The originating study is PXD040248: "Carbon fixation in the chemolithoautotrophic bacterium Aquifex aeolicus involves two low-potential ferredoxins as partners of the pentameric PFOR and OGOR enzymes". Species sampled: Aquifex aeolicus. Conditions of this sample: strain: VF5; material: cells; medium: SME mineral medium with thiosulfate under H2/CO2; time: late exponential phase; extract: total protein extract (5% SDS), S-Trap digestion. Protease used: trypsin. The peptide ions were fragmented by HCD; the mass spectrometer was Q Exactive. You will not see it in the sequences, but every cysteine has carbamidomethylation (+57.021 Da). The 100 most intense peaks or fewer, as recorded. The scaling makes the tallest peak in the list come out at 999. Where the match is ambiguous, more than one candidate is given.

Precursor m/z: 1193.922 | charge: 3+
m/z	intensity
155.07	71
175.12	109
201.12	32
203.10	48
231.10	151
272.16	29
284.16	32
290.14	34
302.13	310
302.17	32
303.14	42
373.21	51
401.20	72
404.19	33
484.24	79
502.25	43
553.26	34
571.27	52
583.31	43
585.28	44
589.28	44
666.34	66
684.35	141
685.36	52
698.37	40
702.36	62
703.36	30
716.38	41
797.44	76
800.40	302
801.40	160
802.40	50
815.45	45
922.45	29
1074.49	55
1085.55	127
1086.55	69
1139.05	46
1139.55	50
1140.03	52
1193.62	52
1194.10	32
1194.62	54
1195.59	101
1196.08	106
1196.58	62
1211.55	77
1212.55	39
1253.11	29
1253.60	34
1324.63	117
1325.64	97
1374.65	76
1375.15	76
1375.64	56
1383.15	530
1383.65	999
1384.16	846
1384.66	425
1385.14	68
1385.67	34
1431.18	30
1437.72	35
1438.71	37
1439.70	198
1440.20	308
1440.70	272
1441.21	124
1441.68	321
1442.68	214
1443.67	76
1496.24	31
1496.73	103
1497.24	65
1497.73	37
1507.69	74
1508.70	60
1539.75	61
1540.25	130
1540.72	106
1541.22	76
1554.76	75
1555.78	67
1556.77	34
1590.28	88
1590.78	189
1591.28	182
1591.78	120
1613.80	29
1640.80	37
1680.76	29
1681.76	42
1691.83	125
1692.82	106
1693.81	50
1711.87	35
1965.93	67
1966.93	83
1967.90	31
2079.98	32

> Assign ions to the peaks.
175.12: y1, 290.14: y2, 404.19: y3, 800.40: y6, 1085.55: y8, 1441.68: y12, 1554.76: y13, 1691.83: y14, 1139.05: y19(2+), 1195.59: y20(2+), 1253.11: y21(2+), 1383.15: y23(2+), 1439.70: y24(2+), 1496.24: y25(2+), 1539.75: y26(2+), 1590.28: y27(2+), 231.10: b2, 302.13: b3, 401.20: b4, 502.25: b5, 589.28: b6, 702.36: b7, 815.45: b8, 1374.65: y23-NH3(2+), 1431.18: y24-NH3(2+), 484.24: b5-H2O, 571.27: b6-H2O, 684.35: b7-H2O, 797.44: b8-H2O, 203.10: a2, 373.21: a4, 201.12: internal-VT, 272.16: internal-AVT, 284.16: internal-TSL-H2O, 302.17: internal-TSL, 303.14: b3+i, 685.36: b7-H2O+i, 703.36: b7+i, 801.40: y6+i, 802.40: y6+2i, 1086.55: y8+i, 1139.55: y19(2+)+i, 1375.15: y23-NH3(2+)+i, 1375.64: y23-NH3(2+)+2i, 1383.65: y23(2+)+i, 1384.16: y23(2+)+2i, 1384.66: y23(2+)+3i, 1440.20: y24(2+)+i, 1440.70: y24(2+)+2i, 1441.21: y24(2+)+3i, 1442.68: y12+i, 1443.67: y12+2i, 1496.73: y25(2+)+i, 1497.24: y25(2+)+2i, 1497.73: y25(2+)+3i, 1540.25: y26(2+)+i, 1555.78: y13+i, 1590.78: y27(2+)+i, 1591.28: y27(2+)+2i, 1591.78: y27(2+)+3i, 1692.82: y14+i

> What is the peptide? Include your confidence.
{"TEAVTSLLPYDLGWENVHIGPSDWVPWLNDR": "99%"}

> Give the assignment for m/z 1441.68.
That's y12 at m/z 1441.68, in other words the last 12 residues (GPSDWVPWLNDR), charge 1+.

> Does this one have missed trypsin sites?
Missed sites: 0.